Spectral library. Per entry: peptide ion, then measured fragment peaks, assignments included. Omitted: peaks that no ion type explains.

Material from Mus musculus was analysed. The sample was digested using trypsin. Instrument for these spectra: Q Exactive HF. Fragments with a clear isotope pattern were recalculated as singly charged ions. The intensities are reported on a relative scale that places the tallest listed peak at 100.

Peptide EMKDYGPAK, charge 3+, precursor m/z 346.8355
147.113 (65%) = y1
158.105 (25%) = y3^2
186.616 (3%) = y4^2
200.139 (4%) = y2-18
218.150 (31%) = y2
226.119 (10%) = GPA internal
315.203 (43%) = y3
361.187 (4%) = a3
371.175 (3%) = b3-18
372.224 (39%) = y4
464.213 (3%) = KDYG internal
486.202 (100%) = b4-18
649.264 (12%) = b5-18
650.316 (3%) = y6
Assignment confidence: 95%

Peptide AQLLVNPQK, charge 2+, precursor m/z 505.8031
147.113 (29%) = y1
183.076 (23%) = b2-17
200.103 (72%) = b2
258.146 (6%) = y2-17
313.187 (36%) = b3
372.225 (72%) = y3
486.266 (17%) = y4
585.338 (14%) = y5
698.421 (32%) = y6
811.505 (100%) = y7
Assignment confidence: 99%

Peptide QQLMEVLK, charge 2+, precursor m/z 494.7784
147.113 (47%) = y1
217.136 (4%) = LM-28 internal
229.118 (3%) = EV internal
239.114 (20%) = b2-18
240.097 (50%) = b2-17
242.186 (5%) = y2-18
245.132 (3%) = LM internal
257.124 (4%) = b2
260.197 (45%) = y2
261.090 (17%) = ME internal
352.198 (3%) = b3-18
353.181 (30%) = b3-17
359.264 (26%) = y3
360.158 (17%) = MEV internal
374.173 (18%) = LME internal
470.296 (11%) = y4-18
473.242 (9%) = LMEV internal
483.237 (8%) = b4-18
484.221 (5%) = b4-17
488.307 (56%) = y4
612.279 (59%) = b5-18
619.348 (82%) = y5
711.348 (51%) = b6-18
732.431 (100%) = y6
824.430 (3%) = b7-18
843.464 (4%) = y7-17
Assignment confidence: 99%